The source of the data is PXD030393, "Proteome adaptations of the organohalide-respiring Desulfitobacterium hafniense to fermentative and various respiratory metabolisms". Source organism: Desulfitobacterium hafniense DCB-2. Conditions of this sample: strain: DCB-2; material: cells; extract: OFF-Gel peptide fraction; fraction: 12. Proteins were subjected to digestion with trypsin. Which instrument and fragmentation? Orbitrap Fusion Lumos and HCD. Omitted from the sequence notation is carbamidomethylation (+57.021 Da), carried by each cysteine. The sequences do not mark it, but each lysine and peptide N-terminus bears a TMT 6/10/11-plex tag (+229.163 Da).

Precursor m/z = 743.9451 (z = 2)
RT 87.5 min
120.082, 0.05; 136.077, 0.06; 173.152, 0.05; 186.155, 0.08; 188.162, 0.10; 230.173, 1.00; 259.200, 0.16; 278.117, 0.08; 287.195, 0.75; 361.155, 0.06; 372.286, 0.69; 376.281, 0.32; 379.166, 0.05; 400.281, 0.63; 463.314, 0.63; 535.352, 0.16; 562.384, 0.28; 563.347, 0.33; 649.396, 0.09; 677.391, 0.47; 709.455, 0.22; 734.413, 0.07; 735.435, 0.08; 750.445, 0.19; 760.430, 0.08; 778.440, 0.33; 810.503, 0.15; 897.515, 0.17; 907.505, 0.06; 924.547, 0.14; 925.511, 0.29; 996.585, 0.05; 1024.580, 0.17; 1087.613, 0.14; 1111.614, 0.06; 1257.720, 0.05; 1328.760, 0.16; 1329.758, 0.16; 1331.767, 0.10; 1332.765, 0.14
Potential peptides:
  GIYNTFVSK (99%)
Mods: only the fixed ones; Monoisotopic mass: 1485.8597 Da; Backbone bonds with an ion: 8 of 8; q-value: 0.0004; Precursor neutral mass: 1485.876 Da; Order not shown by the fragments: none
Assigned peaks: 120.082 = immonium F; 136.077 = immonium Y; 230.173 = intact tag; 259.200 = a1; 278.117 = int. YN; 287.195 = b1; 361.155 = int. YNT-H2O; 372.286 = a2; 376.281 = y1; 379.166 = int. YNT; 400.281 = b2; 463.314 = y2; 535.352 = a3; 562.384 = y3; 563.347 = b3; 649.396 = a4; 677.391 = b4; 709.455 = y4; 735.435 = precursor-NH3²⁺; 750.445 = a5; 760.430 = b5-H2O; 778.440 = b5; 810.503 = y5; 897.515 = a6; 907.505 = b6-H2O; 924.547 = y6; 925.511 = b6; 996.585 = a7; 1024.580 = b7; 1087.613 = y7; 1111.614 = b8